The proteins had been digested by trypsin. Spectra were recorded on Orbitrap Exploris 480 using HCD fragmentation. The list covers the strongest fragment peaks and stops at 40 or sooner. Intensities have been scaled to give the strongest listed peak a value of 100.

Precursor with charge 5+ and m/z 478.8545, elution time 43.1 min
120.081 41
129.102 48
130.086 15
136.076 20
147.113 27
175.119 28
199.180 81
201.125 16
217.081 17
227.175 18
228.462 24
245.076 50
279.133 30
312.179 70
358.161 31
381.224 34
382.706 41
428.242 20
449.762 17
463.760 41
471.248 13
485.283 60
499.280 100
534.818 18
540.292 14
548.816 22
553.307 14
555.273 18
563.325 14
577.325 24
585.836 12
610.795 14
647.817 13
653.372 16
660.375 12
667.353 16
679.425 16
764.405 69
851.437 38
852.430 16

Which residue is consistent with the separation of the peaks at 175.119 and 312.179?
gap=137.060; residue=histidine (H); residue mass=137.059

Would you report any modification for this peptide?
No, none to report.

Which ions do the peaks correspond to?
ion	m/z
F immonium	120.081
y1	175.119
y2	312.179
b7++	428.242
b8++	463.760
b9++	499.280
y4	540.292
b10++	548.816
b5-H2O	553.307
y9++	555.273
b11++	577.325
y10-NH3++	610.795
y11++	647.817
y5	653.372

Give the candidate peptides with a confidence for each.
RTEALRQAAVGQGDFHLLDHR
Conf.: almost certain
Likely interfering peptide: LLDELSPNTAPHK, charge 3, m/z 478.92; its peaks: y1 147.113, b2 227.175, y3 381.224, y6 667.353, y7 764.405, y8 851.437